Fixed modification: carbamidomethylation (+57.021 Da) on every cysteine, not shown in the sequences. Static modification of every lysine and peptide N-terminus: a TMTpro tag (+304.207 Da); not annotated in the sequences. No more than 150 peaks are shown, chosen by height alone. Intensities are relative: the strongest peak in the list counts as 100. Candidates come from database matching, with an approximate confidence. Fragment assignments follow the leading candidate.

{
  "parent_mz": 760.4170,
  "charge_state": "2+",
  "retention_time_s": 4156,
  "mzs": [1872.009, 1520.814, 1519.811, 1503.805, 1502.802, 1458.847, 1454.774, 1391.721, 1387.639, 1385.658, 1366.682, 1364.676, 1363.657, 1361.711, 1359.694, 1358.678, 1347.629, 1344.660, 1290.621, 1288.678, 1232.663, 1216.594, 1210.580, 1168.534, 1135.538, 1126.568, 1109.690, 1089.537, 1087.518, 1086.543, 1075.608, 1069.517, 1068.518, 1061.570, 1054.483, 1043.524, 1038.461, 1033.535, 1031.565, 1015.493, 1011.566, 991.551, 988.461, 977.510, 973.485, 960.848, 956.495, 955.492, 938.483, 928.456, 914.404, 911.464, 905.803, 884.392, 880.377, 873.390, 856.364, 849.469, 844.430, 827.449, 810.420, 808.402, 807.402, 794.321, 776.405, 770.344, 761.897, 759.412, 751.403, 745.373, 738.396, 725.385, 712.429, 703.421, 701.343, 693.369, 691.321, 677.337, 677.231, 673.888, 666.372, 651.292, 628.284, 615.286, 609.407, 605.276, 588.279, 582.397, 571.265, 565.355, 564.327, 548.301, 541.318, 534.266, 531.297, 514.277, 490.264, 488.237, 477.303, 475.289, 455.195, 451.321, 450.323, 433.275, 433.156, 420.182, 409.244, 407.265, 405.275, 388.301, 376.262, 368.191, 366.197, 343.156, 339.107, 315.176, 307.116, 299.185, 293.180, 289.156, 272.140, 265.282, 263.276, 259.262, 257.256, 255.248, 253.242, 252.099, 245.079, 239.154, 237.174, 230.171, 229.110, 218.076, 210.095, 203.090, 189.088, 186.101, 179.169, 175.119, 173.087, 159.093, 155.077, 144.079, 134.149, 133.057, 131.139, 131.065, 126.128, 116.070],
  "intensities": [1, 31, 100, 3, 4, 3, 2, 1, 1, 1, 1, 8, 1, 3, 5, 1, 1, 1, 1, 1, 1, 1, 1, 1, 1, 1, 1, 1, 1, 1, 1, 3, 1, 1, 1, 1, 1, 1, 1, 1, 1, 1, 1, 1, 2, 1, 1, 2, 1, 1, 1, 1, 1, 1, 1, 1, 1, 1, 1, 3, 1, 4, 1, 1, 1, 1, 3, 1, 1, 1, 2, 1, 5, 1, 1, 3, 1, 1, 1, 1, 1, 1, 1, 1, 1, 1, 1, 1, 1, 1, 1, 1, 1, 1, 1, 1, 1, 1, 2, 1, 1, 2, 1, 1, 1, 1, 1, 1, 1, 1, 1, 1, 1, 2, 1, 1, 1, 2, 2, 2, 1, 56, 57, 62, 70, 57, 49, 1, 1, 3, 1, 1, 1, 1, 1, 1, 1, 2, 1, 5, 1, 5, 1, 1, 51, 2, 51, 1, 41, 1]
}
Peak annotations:
  451.32 y1 +K
  565.36 y2 +N
  712.43 y3 +F
  827.45 y4 +D
  1043.52 y6 +SE
  477.30 b2 +AT
  564.33 b3 +S
  693.37 b4 +E
  808.40 b5 +D
  1069.52 b7 +FN
  810.42 y4-NH3
  938.48 y5-H2O
  1126.57 y7-H2O
  751.40 parent-H2O²⁺
  1519.81 parent
  126.13 reporter
  131.14 reporter
  134.15 reporter
  1520.81 parent+i
ID: ATSEDFNK
Match confidence: fairly confident
PTMs: only the fixed ones | Calculated monoisotopic mass: 1518.8175 Da | Bonds covered: 6 of 7 | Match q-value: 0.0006 | Protein match: Engulfment and cell motility 1 (Elmo1, G3HRA7) | Residues: 472-479 | Taxon: Cricetulus griseus

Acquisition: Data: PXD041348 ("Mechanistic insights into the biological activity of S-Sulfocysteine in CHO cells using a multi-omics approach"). Sample from Cricetulus griseus. Sample details: run type: fraction series; strain: CHO-K1 GS; material: cells; extract: tryptic peptides, high pH reversed-phase fraction; fraction: fraction 2. Digested with trypsin. MS/MS acquired on timsTOF Pro.